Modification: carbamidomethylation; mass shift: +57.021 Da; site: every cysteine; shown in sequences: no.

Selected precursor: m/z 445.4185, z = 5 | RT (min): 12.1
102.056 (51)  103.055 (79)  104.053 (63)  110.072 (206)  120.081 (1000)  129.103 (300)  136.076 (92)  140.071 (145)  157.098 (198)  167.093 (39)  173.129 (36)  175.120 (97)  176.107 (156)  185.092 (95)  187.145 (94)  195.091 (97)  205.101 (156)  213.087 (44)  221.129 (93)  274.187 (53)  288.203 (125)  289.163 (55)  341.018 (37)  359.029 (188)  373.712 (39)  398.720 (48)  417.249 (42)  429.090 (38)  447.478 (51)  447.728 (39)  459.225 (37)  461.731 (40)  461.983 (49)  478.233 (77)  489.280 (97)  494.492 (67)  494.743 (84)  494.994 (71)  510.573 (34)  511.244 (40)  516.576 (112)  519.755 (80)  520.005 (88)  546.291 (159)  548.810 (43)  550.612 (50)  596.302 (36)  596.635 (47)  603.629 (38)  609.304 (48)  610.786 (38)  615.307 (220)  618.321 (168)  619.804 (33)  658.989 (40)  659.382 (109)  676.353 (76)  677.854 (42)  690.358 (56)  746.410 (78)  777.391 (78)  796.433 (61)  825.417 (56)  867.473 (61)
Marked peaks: 175.12 -> y1; 288.20 -> y2; 417.25 -> y3; 546.29 -> y4; 659.38 -> y5; 796.43 -> y6; 398.72 -> y6(2+); 867.47 -> y7; 548.81 -> y9(2+); 677.85 -> y11(2+); 825.42 -> y14(2+); 550.61 -> y14(3+); 596.30 -> y15(3+); 615.31 -> y16(3+); 658.99 -> y17(3+); 489.28 -> y8-18(2+); 221.13 -> a2; 102.06 -> immonium E; 104.05 -> immonium M; 110.07 -> immonium H; 120.08 -> immonium F; 596.64 -> y15(3+) isotope
Proposed peptide: FTMGHSAHEETKAHIEELR
Assignment confidence: high
Next best: n/a
Formula: C95H147N29O31S
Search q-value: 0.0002
Measured neutral mass: 2222.056 Da

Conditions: Protease used: trypsin. The spectra were recorded on Q Exactive Plus.